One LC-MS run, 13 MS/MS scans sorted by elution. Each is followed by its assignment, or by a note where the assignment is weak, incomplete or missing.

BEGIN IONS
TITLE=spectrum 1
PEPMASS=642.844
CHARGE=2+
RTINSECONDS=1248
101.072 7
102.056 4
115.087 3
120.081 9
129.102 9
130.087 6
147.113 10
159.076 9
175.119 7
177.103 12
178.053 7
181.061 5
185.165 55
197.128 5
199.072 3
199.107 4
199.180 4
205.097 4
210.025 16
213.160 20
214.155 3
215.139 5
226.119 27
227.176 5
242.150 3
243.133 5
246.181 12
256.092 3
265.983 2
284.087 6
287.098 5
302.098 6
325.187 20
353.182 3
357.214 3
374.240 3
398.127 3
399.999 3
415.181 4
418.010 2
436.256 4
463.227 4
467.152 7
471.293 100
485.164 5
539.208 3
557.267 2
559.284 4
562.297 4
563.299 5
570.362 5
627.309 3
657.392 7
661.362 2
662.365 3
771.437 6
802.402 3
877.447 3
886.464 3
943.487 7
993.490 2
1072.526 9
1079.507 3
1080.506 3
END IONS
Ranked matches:
1. VLED[+57.0215]NSVPQVK, 0.55
2. VLE[+57.0215]DNSVPQVK, 0.20
Fragment annotation, taking the likeliest candidate: y1 (147.11) | y2 (246.18) | y3 (374.24) | y4 (471.29) | y5 (570.36) | y6 (657.39) | y7 (771.44) | y8 (943.49) | y9 (1072.53) | b2 (213.16) | y1-H2O (129.10) | y1-NH3 (130.09) | y3-NH3 (357.21) | a2 (185.17) | internal VP (197.13) | internal LE-CO (215.14) | internal PQ (226.12) | internal LE (243.13) | internal ED[+57.0215]-H2O (284.09) | internal D[+57.0215]N (287.10) | internal ED[+57.0215] (302.10) | internal VPQ (325.19) | internal LED[+57.0215] (415.18) | immonium Q (101.07) | immonium E (102.06)

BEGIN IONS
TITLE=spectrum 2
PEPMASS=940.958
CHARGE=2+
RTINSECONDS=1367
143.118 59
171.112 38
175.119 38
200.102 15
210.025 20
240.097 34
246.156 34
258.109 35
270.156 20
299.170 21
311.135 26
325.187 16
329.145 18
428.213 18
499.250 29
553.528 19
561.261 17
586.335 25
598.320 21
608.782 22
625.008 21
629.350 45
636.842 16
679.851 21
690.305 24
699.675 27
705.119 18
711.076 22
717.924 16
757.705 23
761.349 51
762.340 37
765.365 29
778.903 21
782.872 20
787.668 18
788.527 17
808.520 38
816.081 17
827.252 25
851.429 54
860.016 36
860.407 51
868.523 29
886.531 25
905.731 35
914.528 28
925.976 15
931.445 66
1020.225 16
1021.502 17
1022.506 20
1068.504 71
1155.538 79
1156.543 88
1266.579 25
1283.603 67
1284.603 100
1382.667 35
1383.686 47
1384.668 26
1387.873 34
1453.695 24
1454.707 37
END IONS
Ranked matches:
1. GIEQAVQSHAVAEEE[+57.0215]AR, 0.35
2. GIEQAVQSHAVAEE[+57.0215]EAR, 0.35
Fragment annotation, taking the likeliest candidate: y1 (175.12) | y2 (246.16) | y4 (561.26) | y5 (690.31) | y6 (761.35) | y7 (860.41) | y8 (931.45) | y9 (1068.50) | y10 (1155.54) | y11 (1283.60) | y12 (1382.67) | y13 (1453.70) | b2 (171.11) | b4 (428.21) | b5 (499.25) | b6 (598.32) | b10 (1021.50) | y11-NH3 (1266.58) | y14-NH3++ (782.87) | a2 (143.12) | internal QAV (299.17) | internal EQA-H2O (311.14) | internal EQA (329.15) | b10 iso1 (1022.51) | y10 iso1 (1156.54) | y11 iso1 (1284.60) | y13 iso1 (1454.71)

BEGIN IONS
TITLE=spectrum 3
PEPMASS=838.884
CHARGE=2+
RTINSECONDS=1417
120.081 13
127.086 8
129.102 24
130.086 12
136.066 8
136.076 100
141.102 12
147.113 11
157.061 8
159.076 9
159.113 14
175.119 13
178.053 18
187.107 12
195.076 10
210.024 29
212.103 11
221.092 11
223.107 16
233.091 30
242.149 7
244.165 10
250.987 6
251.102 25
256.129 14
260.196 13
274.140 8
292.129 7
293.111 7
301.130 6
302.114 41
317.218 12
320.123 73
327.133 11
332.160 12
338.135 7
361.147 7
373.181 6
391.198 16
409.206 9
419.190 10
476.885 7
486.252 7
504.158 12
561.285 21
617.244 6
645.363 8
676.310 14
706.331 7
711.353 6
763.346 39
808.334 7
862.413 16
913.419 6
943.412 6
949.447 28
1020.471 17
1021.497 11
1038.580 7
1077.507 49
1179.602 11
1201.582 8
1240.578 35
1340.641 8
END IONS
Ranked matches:
1. YSSVYGASVSDED[+57.0215]LK, 0.35
2. YSSVYGASVSDE[+57.0215]DLK, 0.30
3. YSSVYGASVSD[+57.0215]EDLK, 0.05
Fragment annotation, taking the likeliest candidate: y1 (147.11) | y2 (260.20) | y4 (561.29) | y5 (676.31) | y6 (763.35) | y7 (862.41) | y8 (949.45) | y9 (1020.47) | y10 (1077.51) | y11 (1240.58) | b2 (251.10) | b3 (338.14) | y1-H2O (129.10) | y1-NH3 (130.09) | b2-H2O (233.09) | b3-H2O (320.12) | b4-H2O (419.19) | a2 (223.11) | internal AS (159.08) | internal SV-CO (159.11) | internal SV (187.11) | internal YG (221.09) | internal SSV-H2O (256.13) | internal SSV (274.14) | internal YGA (292.13) | internal VYGA (391.20) | internal SDED[+57.0215] (504.16) | immonium Y (136.08)

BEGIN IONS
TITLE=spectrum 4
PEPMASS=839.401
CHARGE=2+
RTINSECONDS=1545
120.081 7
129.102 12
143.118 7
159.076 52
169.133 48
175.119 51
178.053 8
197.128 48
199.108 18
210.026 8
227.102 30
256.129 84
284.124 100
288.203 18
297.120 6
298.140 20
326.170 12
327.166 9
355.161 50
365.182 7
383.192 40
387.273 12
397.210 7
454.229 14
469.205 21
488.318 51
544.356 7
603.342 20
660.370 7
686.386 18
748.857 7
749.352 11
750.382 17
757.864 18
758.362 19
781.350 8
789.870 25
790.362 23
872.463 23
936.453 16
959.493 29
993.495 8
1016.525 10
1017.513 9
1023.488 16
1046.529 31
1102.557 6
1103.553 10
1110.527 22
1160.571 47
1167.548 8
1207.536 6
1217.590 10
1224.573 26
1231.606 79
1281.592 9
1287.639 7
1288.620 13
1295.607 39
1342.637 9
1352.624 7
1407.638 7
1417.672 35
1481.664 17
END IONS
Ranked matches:
1. VPE[+57.0215]ANSSWM[+15.9949]DTVIR, 0.75
Fragment annotation: y1 (175.12) | y2 (288.20) | y3 (387.27) | y4 (488.32) | y5 (603.34) | y6 (750.38) | y7 (936.45) | y8 (1023.49) | y9 (1110.53) | y10 (1224.57) | y11 (1295.61) | y12 (1481.66) | y13++ (789.87) | b2 (197.13) | b3 (383.19) | b4 (454.23) | y6-CH4SO (686.39) | y7-CH4SO (872.46) | y8-CH4SO (959.49) | y9-CH4SO (1046.53) | y10-CH4SO (1160.57) | y10-NH3 (1207.54) | y11-CH4SO (1231.61) | y12-CH4SO (1417.67) | y13-CH4SO++ (757.86) | y13-NH3++ (781.35) | b3-H2O (365.18) | a2 (169.13) | internal PE[+57.0215]A (355.16) | internal PE[+57.0215]AN (469.21) | y13-CH4SO++ iso1 (758.36)

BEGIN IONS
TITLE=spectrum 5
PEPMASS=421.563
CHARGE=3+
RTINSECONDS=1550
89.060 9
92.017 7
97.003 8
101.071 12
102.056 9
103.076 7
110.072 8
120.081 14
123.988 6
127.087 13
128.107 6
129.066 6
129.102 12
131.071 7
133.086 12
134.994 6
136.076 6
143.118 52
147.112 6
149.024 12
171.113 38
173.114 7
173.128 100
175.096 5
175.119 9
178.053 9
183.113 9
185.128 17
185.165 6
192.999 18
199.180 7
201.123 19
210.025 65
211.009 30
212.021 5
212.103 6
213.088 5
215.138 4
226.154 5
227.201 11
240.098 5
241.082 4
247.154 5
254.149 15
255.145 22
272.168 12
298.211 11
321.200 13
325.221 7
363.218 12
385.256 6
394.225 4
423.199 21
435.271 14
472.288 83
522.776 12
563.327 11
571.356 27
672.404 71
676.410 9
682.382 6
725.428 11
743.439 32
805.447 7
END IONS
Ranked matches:
1. SIQEELQHLR[+10.0083], 0.95
Fragment annotation: y1 (185.13) | y2 (298.21) | y3 (435.27) | y4 (563.33) | y5 (676.41) | y6 (805.45) | b2 (201.12) | y6-H2O++ (394.23) | y8-H2O++ (522.78) | b2-H2O (183.11) | a2 (173.13) | immonium Q (101.07) | immonium E (102.06) | immonium H (110.07)

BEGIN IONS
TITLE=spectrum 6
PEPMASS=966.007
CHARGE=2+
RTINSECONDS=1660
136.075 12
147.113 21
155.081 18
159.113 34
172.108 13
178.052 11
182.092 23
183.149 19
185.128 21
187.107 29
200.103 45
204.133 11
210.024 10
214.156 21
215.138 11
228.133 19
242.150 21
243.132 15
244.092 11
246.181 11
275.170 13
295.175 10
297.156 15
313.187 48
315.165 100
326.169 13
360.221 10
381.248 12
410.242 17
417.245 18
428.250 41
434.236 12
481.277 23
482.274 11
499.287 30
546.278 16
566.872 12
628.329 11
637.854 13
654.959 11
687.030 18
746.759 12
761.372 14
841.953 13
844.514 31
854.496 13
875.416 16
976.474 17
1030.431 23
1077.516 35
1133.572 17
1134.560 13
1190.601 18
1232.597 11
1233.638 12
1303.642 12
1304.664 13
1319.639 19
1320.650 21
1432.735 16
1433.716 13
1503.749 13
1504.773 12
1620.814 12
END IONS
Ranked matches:
1. SVQLAIEITTNSQEAAAK[+57.0215], 0.40
2. SVQLAIEITTNSQE[+57.0215]AAAK, 0.20
Fragment annotation, taking the likeliest candidate: y1 (204.13) | y2 (275.17) | y4 (417.25) | y7 (761.37) | y8 (875.42) | y9 (976.47) | y10 (1077.52) | y11 (1190.60) | y12 (1319.64) | y13 (1432.74) | y14 (1503.75) | b2 (187.11) | b3 (315.17) | b4 (428.25) | b5 (499.29) | b8 (854.50) | b3-H2O (297.16) | b4-H2O (410.24) | b5-H2O (481.28) | a2 (159.11) | internal LA (185.13) | internal QL-CO (214.16) | internal IT (215.14) | internal VQ (228.13) | internal QL (242.15) | internal IE (243.13) | internal QLA (313.19) | y12 iso1 (1320.65)

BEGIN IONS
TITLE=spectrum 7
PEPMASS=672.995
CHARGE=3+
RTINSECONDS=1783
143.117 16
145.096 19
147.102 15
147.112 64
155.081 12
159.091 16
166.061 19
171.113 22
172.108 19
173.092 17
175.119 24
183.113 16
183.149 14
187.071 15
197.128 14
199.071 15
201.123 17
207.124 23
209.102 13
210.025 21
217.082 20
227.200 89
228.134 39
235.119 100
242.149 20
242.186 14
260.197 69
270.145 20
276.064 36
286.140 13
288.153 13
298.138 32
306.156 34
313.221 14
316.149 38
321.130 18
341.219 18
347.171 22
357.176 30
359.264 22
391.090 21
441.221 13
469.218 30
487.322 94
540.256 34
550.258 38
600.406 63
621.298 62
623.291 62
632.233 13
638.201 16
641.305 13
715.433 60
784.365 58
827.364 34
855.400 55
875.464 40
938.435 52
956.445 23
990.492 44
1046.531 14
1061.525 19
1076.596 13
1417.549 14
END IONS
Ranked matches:
1. [+27.9949]-STVPHAYATADC[+57.0215]DLGAVLK, 0.80
2. S[+27.9949]TVPHAYATADC[+57.0215]DLGAVLK, 0.05
Fragment annotation, taking the likeliest candidate: y1 (147.11) | y2 (260.20) | y3 (359.26) | y5 (487.32) | y6 (600.41) | y7 (715.43) | y8 (875.46) | y9 (990.49) | y10 (1061.53) | b2 (217.08) | b3 (316.15) | b5 (550.26) | b6 (621.30) | b7 (784.37) | b8 (855.40) | b9 (956.45) | y2-H2O (242.19) | b2-H2O (199.07) | b3-H2O (298.14) | b9-H2O (938.44) | a3 (288.15) | internal LG-CO (143.12) | internal AT-CO (145.10) | internal AT-H2O (155.08) | internal LG (171.11) | internal AT (173.09) | internal TV-H2O (183.11) | internal AD (187.07) | internal VP (197.13) | internal TV (201.12) | internal PH-CO (207.12) | internal HA (209.10) | internal GAV (228.13) | internal PH (235.12) | internal LGA (242.15) | internal DC[+57.0215] (276.06) | internal DLG (286.14) | internal PHA (306.16) | internal LGAV (341.22) | internal DLGA (357.18) | internal DC[+57.0215]D (391.09) | internal PHAY (469.22) | internal PHAYA (540.26) | internal PHAYAT (641.31)

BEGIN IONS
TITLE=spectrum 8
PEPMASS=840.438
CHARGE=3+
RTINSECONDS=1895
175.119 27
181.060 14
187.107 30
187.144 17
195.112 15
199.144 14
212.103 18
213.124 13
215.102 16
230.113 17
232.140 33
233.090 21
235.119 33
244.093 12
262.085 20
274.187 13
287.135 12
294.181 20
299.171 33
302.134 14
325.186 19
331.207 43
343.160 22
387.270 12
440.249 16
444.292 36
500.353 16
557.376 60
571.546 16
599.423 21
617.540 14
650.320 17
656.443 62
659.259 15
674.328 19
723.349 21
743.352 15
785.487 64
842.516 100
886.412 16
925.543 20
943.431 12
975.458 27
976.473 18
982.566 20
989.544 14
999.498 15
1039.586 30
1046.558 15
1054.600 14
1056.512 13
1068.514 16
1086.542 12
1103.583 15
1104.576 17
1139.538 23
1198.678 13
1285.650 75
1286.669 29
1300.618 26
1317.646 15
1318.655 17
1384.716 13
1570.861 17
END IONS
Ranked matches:
1. QTIPHYYLSVDVNM[+15.9949]GE[+57.0215]VLLVR, 0.40
Fragment annotation: y1 (175.12) | y2 (274.19) | y3 (387.27) | y4 (500.35) | y5 (599.42) | y6 (785.49) | y7 (842.52) | y8 (989.54) | y9 (1103.58) | b2 (230.11) | b4 (440.25) | b11 (1317.65) | y8-CH4SO (925.54) | y9-CH4SO (1039.59) | b2-H2O (212.10) | b3-H2O (325.19) | b6-NH3 (723.35) | b7-NH3 (886.41) | b8-NH3 (999.50) | b11-NH3 (1300.62) | b11-H2O++ (650.32) | internal SVD (302.13) | internal GE[+57.0215]V (343.16) | internal PHYYL (674.33) | b11 iso1 (1318.66)

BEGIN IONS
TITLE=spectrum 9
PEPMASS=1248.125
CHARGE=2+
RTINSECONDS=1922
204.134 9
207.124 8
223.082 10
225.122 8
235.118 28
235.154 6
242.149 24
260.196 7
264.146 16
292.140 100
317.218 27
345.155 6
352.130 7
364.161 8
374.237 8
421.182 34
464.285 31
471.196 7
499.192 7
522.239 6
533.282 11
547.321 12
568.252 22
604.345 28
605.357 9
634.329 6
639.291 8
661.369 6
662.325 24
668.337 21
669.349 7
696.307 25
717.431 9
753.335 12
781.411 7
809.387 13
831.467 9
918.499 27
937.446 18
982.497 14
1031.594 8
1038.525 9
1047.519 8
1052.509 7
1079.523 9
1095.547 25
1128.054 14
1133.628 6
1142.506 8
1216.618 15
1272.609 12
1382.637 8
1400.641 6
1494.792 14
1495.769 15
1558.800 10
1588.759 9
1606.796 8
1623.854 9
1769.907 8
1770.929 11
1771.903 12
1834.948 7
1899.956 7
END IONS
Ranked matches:
1. LQPH[+57.0215]EFQGGTFTISNLGM[+15.9949]FGIK, 0.70
Fragment annotation: y2 (260.20) | y3 (317.22) | y4 (464.29) | y6 (668.34) | y9 (982.50) | y15 (1558.80) | b2 (242.15) | b4 (533.28) | b5 (662.33) | b6 (809.39) | b7 (937.45) | b12 (1400.64) | y5-CH4SO (547.32) | y6-CH4SO (604.35) | y7-CH4SO (717.43) | y8-CH4SO (831.47) | y9-CH4SO (918.50) | y15-CH4SO (1494.79) | y17-CH4SO (1769.91) | b2-NH3 (225.12) | b12-H2O (1382.64) | a5 (634.33) | internal GM[+15.9949]F (352.13) | internal PH[+57.0215]E (421.18) | internal H[+57.0215]EF (471.20) | internal PH[+57.0215]EF (568.25) | internal PH[+57.0215]EFQ (696.31)

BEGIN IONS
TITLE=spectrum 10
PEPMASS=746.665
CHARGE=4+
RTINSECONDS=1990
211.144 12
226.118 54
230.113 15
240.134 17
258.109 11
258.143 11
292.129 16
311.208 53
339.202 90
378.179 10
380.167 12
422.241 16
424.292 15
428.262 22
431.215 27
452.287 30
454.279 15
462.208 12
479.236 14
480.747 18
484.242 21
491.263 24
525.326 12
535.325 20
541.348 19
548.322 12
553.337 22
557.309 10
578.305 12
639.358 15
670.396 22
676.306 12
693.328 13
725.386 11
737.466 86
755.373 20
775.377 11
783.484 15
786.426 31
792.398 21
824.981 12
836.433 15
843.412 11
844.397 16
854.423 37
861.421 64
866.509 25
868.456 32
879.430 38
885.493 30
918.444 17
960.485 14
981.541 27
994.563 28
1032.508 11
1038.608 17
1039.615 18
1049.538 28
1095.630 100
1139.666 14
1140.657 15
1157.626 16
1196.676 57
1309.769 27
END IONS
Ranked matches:
1. QNHVVDVSVAVSTPAGLITPIVFNAH[+57.0215]IK, 0.70
Fragment annotation: y3 (454.28) | y5 (639.36) | y6 (786.43) | y7 (885.49) | y9 (1095.63) | y9++ (548.32) | y10 (1196.68) | y11 (1309.77) | b3 (380.17) | b4 (479.24) | b5 (578.31) | b6 (693.33) | b7 (792.40) | b8 (879.43) | b10 (1049.54) | y7-NH3 (868.46) | y8-NH3 (981.54) | y19-H2O++ (994.56) | b4-NH3 (462.21) | b6-NH3 (676.31) | b7-NH3 (775.38) | b8-H2O (861.42) | b8-H2O++ (431.22) | b9-H2O (960.49) | b9-H2O++ (480.75) | b10-NH3 (1032.51) | internal PI (211.14) | internal PAG (226.12) | internal SVA-H2O (240.13) | internal SVA (258.14) | internal PAGL (339.20) | internal PAGLI (452.29) | internal PAGLIT (553.34)

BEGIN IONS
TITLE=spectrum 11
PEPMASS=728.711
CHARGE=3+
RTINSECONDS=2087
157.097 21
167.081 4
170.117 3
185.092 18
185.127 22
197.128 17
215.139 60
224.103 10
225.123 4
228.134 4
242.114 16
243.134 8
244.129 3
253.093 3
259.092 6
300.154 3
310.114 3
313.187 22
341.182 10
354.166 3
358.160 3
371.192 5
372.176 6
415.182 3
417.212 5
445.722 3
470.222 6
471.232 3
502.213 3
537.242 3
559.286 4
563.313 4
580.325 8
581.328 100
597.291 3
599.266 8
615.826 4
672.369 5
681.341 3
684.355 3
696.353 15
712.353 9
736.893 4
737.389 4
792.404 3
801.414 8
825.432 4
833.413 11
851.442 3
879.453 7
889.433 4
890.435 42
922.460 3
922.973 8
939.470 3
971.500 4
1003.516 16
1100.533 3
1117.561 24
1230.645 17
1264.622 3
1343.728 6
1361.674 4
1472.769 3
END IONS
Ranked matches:
1. ELPSGVEELLNLGHDPLADR[+10.0083], 0.99
Fragment annotation: y1 (185.13) | y2 (300.15) | y3 (371.19) | y5 (581.33) | y6 (696.35) | y7 (833.41) | y7++ (417.21) | y8 (890.44) | y8++ (445.72) | y9 (1003.52) | y10 (1117.56) | y10++ (559.29) | y11 (1230.65) | y11++ (615.83) | y12 (1343.73) | y12++ (672.37) | y13 (1472.77) | y13++ (736.89) | y14++ (801.41) | y16++ (879.45) | y17++ (922.97) | y18++ (971.50) | b2 (243.13) | b7 (712.35) | y3-NH3 (354.17) | y5-H2O (563.31) | y10-NH3 (1100.53) | y14-H2O++ (792.40) | b2-H2O (225.12) | a2 (215.14) | a7 (684.36) | internal GV (157.10) | internal PS-H2O (167.08) | internal PS (185.09) | internal PSG-H2O (224.10) | internal LN (228.13) | internal PSG (242.11) | internal SGV (244.13) | internal HD (253.09) | internal EE (259.09) | internal GHD (310.11) | internal PSGV (341.18) | internal VEE (358.16) | internal EEL (372.18) | internal GVEE (415.18) | internal PSGVE (470.22) | internal PSGVEE (599.27) | y13++ iso1 (737.39)

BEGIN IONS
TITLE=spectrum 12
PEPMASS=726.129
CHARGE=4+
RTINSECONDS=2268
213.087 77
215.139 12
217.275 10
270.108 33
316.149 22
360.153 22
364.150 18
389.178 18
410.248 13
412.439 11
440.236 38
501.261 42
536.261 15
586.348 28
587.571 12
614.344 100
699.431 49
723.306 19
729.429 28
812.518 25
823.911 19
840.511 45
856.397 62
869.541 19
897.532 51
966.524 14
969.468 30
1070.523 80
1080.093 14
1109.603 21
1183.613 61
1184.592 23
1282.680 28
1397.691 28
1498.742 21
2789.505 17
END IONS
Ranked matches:
1. RALC[+57.0215]LLLGPDFFTDVITIETADH[+57.0215]AR, 0.70
Fragment annotation: y3 (440.24) | y7 (856.40) | y8 (969.47) | y9 (1070.52) | y10 (1183.61) | y11 (1282.68) | y12 (1397.69) | y13 (1498.74) | b4 (501.26) | b5 (614.34) | b7 (840.51) | b8 (897.53) | b10 (1109.60) | a5 (586.35) | a7 (812.52) | a8 (869.54) | internal PD (213.09) | internal IT (215.14) | internal GPD (270.11) | internal TDV (316.15) | internal PDF (360.15) | internal FTD (364.15)

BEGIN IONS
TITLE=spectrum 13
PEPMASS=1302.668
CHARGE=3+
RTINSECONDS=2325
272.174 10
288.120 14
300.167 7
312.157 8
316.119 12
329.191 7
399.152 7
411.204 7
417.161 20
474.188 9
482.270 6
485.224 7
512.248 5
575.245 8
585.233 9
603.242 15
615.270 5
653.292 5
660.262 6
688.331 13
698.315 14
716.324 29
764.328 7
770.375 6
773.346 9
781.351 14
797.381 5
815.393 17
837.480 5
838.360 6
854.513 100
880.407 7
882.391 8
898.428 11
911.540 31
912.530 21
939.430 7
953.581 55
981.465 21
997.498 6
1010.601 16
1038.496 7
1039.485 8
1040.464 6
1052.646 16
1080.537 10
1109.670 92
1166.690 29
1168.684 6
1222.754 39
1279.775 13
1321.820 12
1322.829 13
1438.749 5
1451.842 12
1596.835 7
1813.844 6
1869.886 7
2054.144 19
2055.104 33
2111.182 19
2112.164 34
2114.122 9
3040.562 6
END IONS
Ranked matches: not identified

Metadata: The material is from Mus musculus. Experimental condition: strain: C2C12; material: differentiated myotubes, mitochondrial fraction; treatment: pulsed SILAC heavy arginine and lysine; time: 6 hours labelling. Peptides were generated by digestion with trypsin. Precursors were fragmented using HCD; instrument: Q Exactive.